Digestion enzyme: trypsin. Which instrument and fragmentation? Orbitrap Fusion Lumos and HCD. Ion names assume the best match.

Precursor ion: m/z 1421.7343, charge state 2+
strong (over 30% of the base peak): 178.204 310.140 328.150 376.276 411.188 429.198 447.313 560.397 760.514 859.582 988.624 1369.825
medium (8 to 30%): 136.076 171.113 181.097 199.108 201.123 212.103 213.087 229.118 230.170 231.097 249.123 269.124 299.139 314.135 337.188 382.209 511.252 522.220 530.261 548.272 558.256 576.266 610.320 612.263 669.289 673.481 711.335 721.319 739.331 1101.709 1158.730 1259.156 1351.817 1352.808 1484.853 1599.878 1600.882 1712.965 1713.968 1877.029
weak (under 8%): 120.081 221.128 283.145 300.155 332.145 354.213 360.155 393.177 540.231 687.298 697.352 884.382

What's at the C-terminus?
K (lysine).

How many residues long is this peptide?
It contains 23 residues.

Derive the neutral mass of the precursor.
2841.454 Da, obtained as 2 × (m/z − 1.00728).

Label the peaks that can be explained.
| m/z | ion |
|---|---|
| 376.276 | y1 +K[TMT6plex] |
| 447.313 | y2 +A |
| 560.397 | y3 +I |
| 673.481 | y4 +I |
| 760.514 | y5 +S |
| 859.582 | y6 +V |
| 988.624 | y7 +E |
| 1101.709 | y8 +L |
| 1158.730 | y9 +G |
| 1369.825 | y11 +PN |
| 1484.853 | y12 +D |
| 1599.878 | y13 +D |
| 1712.965 | y14 +I |
| 1259.156 | y20++ |
| 229.118 | b2 +VE |
| 1351.817 | y11-H2O |
| 1352.808 | y11-NH3 |
| 201.123 | a2 |
| 171.113 | internal GL |
| 181.097 | internal PT-H2O |
| 199.108 | internal PT |
| 212.103 | internal PN |
| 213.087 | internal DP |
| 221.128 | internal TF-CO |
| 231.097 | internal TE |
| 249.123 | internal TF |
| 269.124 | internal PNG |
| 300.155 | internal GLE |
| 310.140 | internal EPT-H2O |
| 314.135 | internal TET-H2O |
| 328.150 | internal EPT |
| 332.145 | internal TET |
| 382.209 | internal PNGL |
| 429.198 | internal PTET |
| 511.252 | internal PNGLE |
| 576.266 | internal PTETF |
| 610.320 | internal PNGLEV |
| 739.331 | internal PTETFY |
| 120.081 | Imm-F |
| 136.076 | Imm-Y |
| 230.170 | whole tag |
| 1600.882 | y13 isotope |
| 1713.968 | y14 isotope |

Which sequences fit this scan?
- VEPTETFYYIDDPNGLEVSIIAK[TMT6plex] 99%